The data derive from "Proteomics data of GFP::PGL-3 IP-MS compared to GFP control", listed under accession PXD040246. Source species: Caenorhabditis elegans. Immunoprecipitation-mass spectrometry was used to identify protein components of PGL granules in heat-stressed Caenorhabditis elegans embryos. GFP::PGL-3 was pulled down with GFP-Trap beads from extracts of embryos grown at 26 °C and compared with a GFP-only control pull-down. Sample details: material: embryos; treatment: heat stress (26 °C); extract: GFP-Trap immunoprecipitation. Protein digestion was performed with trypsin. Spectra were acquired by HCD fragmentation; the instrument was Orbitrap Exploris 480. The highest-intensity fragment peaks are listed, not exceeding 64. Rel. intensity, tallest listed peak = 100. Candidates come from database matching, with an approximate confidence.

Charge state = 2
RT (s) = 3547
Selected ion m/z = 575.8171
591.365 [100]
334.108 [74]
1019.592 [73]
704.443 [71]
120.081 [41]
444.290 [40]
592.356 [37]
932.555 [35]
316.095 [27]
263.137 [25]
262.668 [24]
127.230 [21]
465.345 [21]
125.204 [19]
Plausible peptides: {"MSDLLFVLGR": 0.99}
Modifications: none | Formula: C52H87N13O14S | Calculated mass: 1149.6216 Da | Precursor mass error: -1.7 ppm | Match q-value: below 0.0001 | Protein match: Corrinoid adenosyltransferase MMAB (mmab-1, Q18218) | Taxon: Caenorhabditis elegans | Residues the ladder does not order: V7-R10
Peak labels: 120.081 is imm(F), 316.095 is b3-H2O, 334.108 is b3, 444.290 is y4, 591.365 is y5, 704.443 is y6, 932.555 is y8, 1019.592 is y9